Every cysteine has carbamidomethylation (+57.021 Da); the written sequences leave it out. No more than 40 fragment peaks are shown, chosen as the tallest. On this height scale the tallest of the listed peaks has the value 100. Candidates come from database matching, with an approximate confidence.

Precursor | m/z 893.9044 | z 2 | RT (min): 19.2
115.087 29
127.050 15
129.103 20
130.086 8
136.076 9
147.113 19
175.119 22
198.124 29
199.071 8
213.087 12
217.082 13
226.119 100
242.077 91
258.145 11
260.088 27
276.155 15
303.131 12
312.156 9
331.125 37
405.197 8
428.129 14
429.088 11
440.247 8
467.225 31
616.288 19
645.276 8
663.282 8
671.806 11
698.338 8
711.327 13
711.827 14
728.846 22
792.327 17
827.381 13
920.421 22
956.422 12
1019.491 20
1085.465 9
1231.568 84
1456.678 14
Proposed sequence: [+43.0058]-TDAPQPDVKEEEEEK 0.99
Modified residues: carbamylation on the N-terminus | Chemical formula: C73H115N19O33 | Explained intensity: 75% | Backbone bonds with an ion: 10 of 14 | Species: Homo sapiens | Neutral mass: 1785.794 Da | Order taken from the database: T1-D2, P4-Q5, P6-D7
Peaks accounted for:
115.087 29 unknown
127.050 15 unknown
129.103 20 y1-H2O
130.086 8 y1-NH3
136.076 9 unknown
147.113 19 y1
175.119 22 unknown
198.124 29 PQ-CO internal
199.071 8 unknown
213.087 12 PD internal
217.082 13 unknown
226.119 100 PQ internal
242.077 91 b2-H2O
258.145 11 y2-H2O
260.088 27 b2
276.155 15 y2
303.131 12 a3
312.156 9 PDV internal
331.125 37 b3
405.197 8 y3
428.129 14 unknown
429.088 11 unknown
440.247 8 PDVK internal
467.225 31 unknown
616.288 19 y10²⁺
645.276 8 y5-H2O
663.282 8 y5
671.806 11 y11-NH3²⁺
698.338 8 PDVKEE internal
711.327 13 unknown
711.827 14 unknown
728.846 22 y12²⁺
792.327 17 y6
827.381 13 unknown
920.421 22 y7
956.422 12 unknown
1019.491 20 y8
1085.465 9 unknown
1231.568 84 y10
1456.678 14 y12

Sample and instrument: The sample was sourced from Homo sapiens. Experimental condition: clinical group: histologically normal; time: adult; material: adrenal gland; extract: basic reversed-phase peptide fractionation; method: basic reversed-phase fractionation, LTQ Orbitrap Velos; fraction: 02. Proteolysis: trypsin. The technique used to fragment the peptides was HCD.